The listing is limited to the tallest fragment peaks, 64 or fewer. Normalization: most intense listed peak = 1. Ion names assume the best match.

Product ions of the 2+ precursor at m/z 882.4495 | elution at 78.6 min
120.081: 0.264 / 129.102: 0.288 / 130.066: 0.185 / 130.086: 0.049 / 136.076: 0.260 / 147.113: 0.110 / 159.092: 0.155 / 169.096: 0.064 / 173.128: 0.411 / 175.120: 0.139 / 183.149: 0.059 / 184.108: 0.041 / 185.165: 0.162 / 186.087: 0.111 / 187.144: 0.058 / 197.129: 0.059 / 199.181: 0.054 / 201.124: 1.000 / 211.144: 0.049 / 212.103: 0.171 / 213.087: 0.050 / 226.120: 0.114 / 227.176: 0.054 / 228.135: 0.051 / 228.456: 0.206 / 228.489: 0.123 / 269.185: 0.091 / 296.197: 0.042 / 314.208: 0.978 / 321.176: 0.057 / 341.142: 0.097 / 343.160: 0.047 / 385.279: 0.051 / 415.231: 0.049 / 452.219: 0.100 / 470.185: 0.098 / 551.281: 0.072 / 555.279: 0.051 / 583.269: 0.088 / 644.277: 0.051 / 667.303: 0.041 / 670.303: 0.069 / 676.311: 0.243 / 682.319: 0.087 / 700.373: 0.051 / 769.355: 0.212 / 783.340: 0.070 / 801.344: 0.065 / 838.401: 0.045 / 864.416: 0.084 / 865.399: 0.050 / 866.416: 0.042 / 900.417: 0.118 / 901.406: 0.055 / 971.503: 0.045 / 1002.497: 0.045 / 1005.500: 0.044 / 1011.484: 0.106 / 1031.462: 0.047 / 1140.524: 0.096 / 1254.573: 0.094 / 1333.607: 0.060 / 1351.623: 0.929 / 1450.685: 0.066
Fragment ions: 129.102 y1-H2O, 130.086 y1-NH3, 147.113 y1, 173.128 a2, 184.108 int(PN-CO), 197.129 int(VP), 199.181 int(IL-CO), 201.124 b2, 212.103 int(PN), 227.176 int(IL), 296.197 b3-H2O, 314.208 b3, 321.176 y3, 452.219 y4, 470.185 int(PNEE), 551.281 y5, 583.269 int(PNEEL), 667.303 y12-H2O++, 670.303 int(PNEELS), 676.311 y12++, 682.319 y6, 769.355 y7, 864.416 y8-H2O, 865.399 y8-NH3, 1011.484 y9, 1140.524 y10, 1254.573 y11, 1333.607 y12-H2O, 1351.623 y12, 1450.685 y13
Peptide call: SILVPNEELSMVMSSK, probability 99%
Calculated monoisotopic mass: 1762.8845 Da; Error: -0.0 ppm; Source protein: Protein ELYS (AHCTF1, Q8WYP5); Protein's organism: Homo sapiens; Precursor neutral mass: 1762.884 Da; Order not shown by the fragments: S1-I2, E8-L9

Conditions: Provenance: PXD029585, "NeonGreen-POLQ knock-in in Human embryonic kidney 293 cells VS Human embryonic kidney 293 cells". Sample source (organism): Homo sapiens. Sample details: strain: HEK-293T; material: nuclear extract; extract: mNeonGreen-Trap immunoprecipitation. Proteolysis was carried out with trypsin. Instrument and fragmentation method: Orbitrap Exploris 480, HCD.